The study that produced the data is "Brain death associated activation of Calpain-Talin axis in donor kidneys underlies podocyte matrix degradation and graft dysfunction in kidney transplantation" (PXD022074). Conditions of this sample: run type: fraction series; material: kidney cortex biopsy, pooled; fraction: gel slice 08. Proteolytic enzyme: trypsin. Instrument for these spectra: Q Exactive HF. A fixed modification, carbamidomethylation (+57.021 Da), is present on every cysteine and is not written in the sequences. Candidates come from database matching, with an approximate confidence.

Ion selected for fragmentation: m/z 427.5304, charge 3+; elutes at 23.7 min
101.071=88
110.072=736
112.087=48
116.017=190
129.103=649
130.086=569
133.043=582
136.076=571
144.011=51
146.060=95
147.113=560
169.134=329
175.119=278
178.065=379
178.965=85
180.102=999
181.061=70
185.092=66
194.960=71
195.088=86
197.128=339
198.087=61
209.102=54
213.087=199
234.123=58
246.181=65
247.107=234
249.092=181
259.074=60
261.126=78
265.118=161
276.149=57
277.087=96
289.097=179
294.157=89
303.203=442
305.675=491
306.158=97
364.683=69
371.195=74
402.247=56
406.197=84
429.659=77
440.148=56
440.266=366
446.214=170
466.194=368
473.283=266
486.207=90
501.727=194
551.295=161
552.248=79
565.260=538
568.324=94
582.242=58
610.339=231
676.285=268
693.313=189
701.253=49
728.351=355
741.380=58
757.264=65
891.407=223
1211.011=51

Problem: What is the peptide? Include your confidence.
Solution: {"LM(+15.99)EYCQHGVK": 0.99}

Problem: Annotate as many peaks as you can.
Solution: 147.113 [y1] | 246.181 [y2] | 303.203 [y3] | 440.266 [y4] | 568.324 [y5] | 728.351 [y6] | 364.683 [y6^2] | 891.407 [y7] | 446.214 [y7^2] | 261.126 [b2] | 129.103 [y1-H2O] | 130.086 [y1-NH3] | 551.295 [y5-NH3] | 276.149 [y5-NH3^2] | 501.727 [y8-H2O^2] | 197.128 [b2-CH4SO] | 406.197 [p-CH4SO^3] | 294.157 [int(HGV)] | 440.148 [int(M(+15.99)EY)] | 101.071 [Q immonium] | 110.072 [H immonium] | 133.043 [C(cam) immonium] | 136.076 [Y immonium]